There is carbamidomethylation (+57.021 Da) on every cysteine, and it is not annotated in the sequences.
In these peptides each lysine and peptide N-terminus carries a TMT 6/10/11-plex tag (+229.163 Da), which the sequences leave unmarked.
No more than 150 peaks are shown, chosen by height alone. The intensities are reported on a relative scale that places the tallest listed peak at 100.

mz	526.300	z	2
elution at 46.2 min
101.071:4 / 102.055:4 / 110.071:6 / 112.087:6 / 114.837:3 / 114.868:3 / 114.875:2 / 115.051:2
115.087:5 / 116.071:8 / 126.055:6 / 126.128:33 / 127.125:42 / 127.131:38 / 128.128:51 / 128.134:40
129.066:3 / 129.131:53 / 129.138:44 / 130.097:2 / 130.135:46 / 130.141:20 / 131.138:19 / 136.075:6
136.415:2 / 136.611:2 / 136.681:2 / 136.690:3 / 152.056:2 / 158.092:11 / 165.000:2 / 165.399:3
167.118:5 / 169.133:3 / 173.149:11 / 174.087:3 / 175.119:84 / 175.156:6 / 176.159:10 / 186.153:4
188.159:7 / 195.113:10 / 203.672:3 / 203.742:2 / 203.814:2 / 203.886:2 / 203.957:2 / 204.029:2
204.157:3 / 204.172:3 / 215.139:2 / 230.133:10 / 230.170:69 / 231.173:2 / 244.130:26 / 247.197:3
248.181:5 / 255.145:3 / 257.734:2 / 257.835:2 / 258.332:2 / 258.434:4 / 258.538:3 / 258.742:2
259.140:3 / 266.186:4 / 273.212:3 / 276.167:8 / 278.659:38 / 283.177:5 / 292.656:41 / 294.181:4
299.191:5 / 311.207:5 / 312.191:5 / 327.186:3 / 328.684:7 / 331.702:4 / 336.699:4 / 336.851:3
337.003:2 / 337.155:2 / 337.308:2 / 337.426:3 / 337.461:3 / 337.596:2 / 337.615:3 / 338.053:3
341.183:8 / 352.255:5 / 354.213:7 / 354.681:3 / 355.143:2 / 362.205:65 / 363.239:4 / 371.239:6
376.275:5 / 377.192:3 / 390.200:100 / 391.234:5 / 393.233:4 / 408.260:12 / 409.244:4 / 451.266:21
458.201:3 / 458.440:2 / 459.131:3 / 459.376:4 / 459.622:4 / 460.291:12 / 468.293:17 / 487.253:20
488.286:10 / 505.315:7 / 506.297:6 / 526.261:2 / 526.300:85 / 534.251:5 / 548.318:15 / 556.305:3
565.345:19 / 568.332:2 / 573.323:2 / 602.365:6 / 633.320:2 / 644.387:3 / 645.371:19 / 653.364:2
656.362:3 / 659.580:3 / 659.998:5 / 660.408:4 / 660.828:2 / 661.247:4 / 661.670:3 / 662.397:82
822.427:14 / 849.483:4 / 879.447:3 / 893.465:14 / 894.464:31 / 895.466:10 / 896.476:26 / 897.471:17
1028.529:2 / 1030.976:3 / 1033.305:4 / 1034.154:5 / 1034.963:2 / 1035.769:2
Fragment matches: 175.119 y1; 371.239 y3; 468.293 y4; 565.345 y5; 283.177 y5(2+); 662.397 y6; 331.702 y6(2+); 390.200 b1; 487.253 b2; 158.092 y1-NH3; 354.213 y3-NH3; 451.266 y4-NH3; 548.318 y5-NH3; 645.371 y6-NH3; 362.205 a1; 556.305 a3; 526.300 p(2+); 167.118 int. PP-CO; 195.113 int. PP; 294.181 int. PPV; 391.234 int. PPPV; 488.286 int. PPPPV; 112.087 R-NH3 immonium; 230.170 whole tag; 126.128 reporter ion; 127.125 reporter ion; 127.131 reporter ion; 128.128 reporter ion; 128.134 reporter ion; 129.131 reporter ion; 129.138 reporter ion; 130.135 reporter ion; 130.141 reporter ion; 131.138 reporter ion; 231.173 whole tag M+1
Suggested sequence: CPPPPVR - 90%
Elemental formula: C44[13C]4H79N12[15N]O11S; Cleavages seen: 5 of 6; Protein: Large ribosomal subunit protein mL44 (Mrpl44, Q9CY73); Protein's organism: Mus musculus

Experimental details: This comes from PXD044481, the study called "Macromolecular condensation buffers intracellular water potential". The sample analysed here came from Mus musculus. Sample details: material: primary lung fibroblasts; tmt channels: control, hypoosmotic, hyperosmotic, low temperature, high temperature (duplicates) mixed in one run. Proteins were cut into peptides with trypsin. Instrument used: Q Exactive. Fragmentation used: HCD.